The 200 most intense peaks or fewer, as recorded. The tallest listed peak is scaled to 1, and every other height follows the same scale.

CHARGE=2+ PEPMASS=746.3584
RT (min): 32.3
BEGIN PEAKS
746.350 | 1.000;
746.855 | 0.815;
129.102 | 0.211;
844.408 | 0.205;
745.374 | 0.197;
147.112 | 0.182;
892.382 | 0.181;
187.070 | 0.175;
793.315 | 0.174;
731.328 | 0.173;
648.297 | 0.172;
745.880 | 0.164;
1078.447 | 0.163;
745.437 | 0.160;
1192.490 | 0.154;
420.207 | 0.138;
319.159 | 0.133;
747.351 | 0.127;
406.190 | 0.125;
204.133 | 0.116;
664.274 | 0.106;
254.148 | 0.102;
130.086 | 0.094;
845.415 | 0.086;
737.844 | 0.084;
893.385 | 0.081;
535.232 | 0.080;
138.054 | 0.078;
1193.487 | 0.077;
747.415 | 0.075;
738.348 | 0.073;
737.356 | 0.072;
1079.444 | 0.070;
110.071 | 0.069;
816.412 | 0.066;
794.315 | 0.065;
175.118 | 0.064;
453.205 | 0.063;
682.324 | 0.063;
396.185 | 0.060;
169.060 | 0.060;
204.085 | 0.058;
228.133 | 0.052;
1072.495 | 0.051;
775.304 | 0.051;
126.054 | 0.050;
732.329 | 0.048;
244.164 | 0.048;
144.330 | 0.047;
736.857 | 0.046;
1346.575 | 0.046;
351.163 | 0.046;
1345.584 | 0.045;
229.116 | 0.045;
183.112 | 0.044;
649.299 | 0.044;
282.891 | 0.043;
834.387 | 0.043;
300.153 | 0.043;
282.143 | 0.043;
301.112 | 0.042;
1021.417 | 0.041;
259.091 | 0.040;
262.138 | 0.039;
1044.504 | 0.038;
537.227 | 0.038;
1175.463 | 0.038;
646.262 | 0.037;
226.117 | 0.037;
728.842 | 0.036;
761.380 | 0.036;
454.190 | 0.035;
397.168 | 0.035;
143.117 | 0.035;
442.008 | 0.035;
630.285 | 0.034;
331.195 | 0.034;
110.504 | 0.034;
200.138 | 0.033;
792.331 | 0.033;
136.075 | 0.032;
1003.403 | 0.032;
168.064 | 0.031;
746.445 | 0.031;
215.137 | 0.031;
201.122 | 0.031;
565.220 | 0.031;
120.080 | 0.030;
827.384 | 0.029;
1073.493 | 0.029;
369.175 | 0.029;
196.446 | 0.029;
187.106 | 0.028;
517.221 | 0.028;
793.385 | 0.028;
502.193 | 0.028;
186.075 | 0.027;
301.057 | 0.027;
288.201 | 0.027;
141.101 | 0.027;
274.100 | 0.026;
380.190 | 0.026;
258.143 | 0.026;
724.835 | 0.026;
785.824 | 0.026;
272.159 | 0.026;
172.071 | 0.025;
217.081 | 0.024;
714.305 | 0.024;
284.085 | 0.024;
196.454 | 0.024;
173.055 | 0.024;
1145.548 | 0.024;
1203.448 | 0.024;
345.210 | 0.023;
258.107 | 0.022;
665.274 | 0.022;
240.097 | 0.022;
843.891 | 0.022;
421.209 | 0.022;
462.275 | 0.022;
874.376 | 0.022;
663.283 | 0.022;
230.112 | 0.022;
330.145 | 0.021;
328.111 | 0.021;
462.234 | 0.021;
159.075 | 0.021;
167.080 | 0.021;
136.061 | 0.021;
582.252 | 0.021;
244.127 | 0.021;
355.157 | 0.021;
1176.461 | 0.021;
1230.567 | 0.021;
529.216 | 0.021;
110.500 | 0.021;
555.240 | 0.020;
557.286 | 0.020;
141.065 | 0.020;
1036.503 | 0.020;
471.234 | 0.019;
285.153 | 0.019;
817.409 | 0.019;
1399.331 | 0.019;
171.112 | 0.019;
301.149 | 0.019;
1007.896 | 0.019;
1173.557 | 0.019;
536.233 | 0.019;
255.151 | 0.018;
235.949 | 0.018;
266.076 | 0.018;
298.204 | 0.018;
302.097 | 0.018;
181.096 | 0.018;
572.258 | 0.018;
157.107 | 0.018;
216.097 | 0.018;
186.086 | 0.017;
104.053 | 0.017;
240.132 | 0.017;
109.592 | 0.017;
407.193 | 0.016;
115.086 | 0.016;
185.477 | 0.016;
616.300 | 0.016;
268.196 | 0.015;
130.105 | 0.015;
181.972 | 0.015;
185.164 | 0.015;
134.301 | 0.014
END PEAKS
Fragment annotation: 147.112 y1, 262.138 y2, 319.159 y3, 420.207 y4, 648.297 y6, 761.380 y7, 731.328 b7, 844.408 b8, 471.234 b9^2, 1072.495 b10, 1173.557 b11, 1230.567 b12, 1345.584 b13, 129.102 y1-H2O, 130.086 y1-NH3, 244.127 y2-H2O, 301.149 y3-H2O, 630.285 y6-H2O, 714.305 b7-NH3, 827.384 b8-NH3, 462.234 b9-H2O^2, 816.412 a8, 1044.504 a10, 1145.548 a11, 737.844 prec-NH3^2, 746.350 prec^2, 216.097 internal GTG, 274.100 internal TGD, 330.145 internal PMT, 502.193 internal PMTGD, 104.053 imm M, 130.105 y1-H2O 13C, 421.209 y4 13C, 649.299 y6 13C, 732.329 b7 13C, 738.348 prec-NH3^2 13C, 746.855 prec^2 13C, 747.351 prec^2 13C2, 817.409 a8 13C, 845.415 b8 13C, 1073.493 b10 13C
Candidates:
1. REGTGTELPMTGDK, fairly high, 90%
Modifications: none
Formula: C60H102N18O24S
Mass error: -0.8 ppm
Bonds covered: 7 of 13
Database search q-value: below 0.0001
Measured neutral mass: 1490.702 Da
Order not shown by the fragments: R1-E7

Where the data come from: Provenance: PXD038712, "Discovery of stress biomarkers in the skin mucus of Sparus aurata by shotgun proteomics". Organism(s): Sparus aurata. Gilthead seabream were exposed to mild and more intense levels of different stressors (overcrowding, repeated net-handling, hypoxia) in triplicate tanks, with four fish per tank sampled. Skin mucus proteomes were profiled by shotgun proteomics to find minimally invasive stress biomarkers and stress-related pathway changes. Recorded for this sample: material: skin mucus; treatment: hypoxia. Proteins were cut into peptides with trypsin. Mass spectrometer: Q Exactive.